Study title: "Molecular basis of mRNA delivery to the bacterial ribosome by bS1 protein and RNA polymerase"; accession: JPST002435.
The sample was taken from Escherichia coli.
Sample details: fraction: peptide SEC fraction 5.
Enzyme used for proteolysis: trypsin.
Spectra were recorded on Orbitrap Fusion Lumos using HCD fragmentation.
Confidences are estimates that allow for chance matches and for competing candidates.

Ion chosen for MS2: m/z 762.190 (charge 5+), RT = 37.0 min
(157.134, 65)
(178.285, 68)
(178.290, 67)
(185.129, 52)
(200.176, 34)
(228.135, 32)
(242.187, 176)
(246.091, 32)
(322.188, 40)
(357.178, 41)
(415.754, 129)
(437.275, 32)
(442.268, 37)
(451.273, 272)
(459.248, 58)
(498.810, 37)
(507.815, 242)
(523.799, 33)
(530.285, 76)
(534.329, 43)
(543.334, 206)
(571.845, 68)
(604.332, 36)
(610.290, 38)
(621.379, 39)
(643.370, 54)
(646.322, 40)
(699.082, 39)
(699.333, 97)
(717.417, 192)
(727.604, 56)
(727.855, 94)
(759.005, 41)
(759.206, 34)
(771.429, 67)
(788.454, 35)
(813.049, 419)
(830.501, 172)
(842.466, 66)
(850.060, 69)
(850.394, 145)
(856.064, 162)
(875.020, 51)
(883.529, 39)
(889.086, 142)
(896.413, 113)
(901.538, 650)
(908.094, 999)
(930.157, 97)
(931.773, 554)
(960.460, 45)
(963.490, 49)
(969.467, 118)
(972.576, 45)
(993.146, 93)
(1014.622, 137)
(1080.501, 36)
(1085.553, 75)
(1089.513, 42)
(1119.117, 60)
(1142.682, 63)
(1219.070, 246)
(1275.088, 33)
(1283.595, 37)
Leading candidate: KTSSLSILAIAGVEPYQEKPGEEYMNEAQLAHFR, 0.99
Modifications: none
Molecular formula: C169H264N44O54S
Calculated mass: 3805.8985 Da
Matched intensity: 81%
Backbone bonds with an ion: 18 of 33
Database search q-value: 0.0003
Measured neutral mass: 3805.914 Da
What each peak is: 908.094 (y23³⁺), 901.538 (b9), 931.773 (y24³⁺), 813.049 (y20³⁺), 451.273 (b9²⁺), 1219.070 (y20²⁺), 507.815 (b10²⁺), 543.334 (b11²⁺), 717.417 (b7), 830.501 (b8), 856.064 (y21³⁺), 889.086 (y22³⁺), 1014.622 (b10), 415.754 (b8²⁺), 969.467 (y25³⁺), 896.413 (y15²⁺), 993.146 (y26³⁺), 530.285 (y4), 1085.553 (y9), 571.845 (b12²⁺), 771.429 (y6), 842.466 (y7), 157.134 (int LA-CO), 1142.682 (b12), 459.248 (y3), 643.370 (y5), 185.129 (int LA), 960.460 (y16²⁺), 534.329 (b11-H2O²⁺), 357.178 (int AGVE), 646.322 (int PYQEK), 322.188 (y2), 621.379 (b13²⁺), 883.529 (b9-H2O), 442.268 (b9-H2O²⁺), 498.810 (b10-H2O²⁺), 1283.595 (y21²⁺), 1080.501 (y18-NH3²⁺), 604.332 (b6), 1275.088 (y21-NH3²⁺), 246.091 (int MN), 228.135 (int AGV)